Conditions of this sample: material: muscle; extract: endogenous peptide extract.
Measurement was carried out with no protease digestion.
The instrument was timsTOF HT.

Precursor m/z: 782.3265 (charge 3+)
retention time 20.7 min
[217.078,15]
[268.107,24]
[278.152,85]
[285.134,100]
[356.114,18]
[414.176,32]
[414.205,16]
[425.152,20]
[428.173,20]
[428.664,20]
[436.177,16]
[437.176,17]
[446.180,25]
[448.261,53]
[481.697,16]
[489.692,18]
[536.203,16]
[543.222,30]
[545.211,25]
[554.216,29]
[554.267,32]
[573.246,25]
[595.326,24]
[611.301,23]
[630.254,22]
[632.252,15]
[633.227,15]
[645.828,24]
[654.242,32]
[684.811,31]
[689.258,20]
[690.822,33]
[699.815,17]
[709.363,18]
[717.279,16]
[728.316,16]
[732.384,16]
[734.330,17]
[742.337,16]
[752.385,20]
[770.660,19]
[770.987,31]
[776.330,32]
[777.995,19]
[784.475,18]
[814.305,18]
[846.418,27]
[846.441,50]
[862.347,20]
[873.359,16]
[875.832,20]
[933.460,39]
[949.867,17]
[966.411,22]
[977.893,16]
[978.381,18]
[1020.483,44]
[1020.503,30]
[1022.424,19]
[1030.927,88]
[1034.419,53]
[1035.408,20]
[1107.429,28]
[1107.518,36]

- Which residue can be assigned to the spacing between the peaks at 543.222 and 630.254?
  They sit 87.032 apart, and that matches serine (S) (residue mass 87.032).

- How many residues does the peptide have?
  Number of residues: 22.

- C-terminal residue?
  Residue: methionine (M).

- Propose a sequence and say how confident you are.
  FHEESSSSSEMSSSGGHFGLKM - very likely, 90%

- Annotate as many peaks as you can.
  [(285.13, "b2"), (1030.93, "y20^2"), (278.15, "y2"), (448.26, "y4"), (1034.42, "b20^2"), (1020.48, "y10"), (933.46, "y9"), (1107.52, "y11"), (554.27, "y11^2"), (414.18, "b3"), (654.24, "b12-H2O^2"), (776.33, "precursor-H2O^3"), (543.22, "b4"), (554.22, "b10^2"), (1107.43, "b10"), (846.42, "y8"), (446.18, "b8^2"), (545.21, "b10-H2O^2"), (595.33, "y5"), (630.25, "b5"), (966.41, "y19^2"), (875.83, "b17^2"), (1022.42, "y20-NH3^2"), (978.38, "b9"), (489.69, "b9^2"), (437.18, "b8-H2O^2"), (732.38, "y6"), (977.89, "b19^2"), (717.28, "b6")]

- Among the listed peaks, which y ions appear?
  y2, y4, y5, y6, y8, y9, y10, y11, y19 and y20.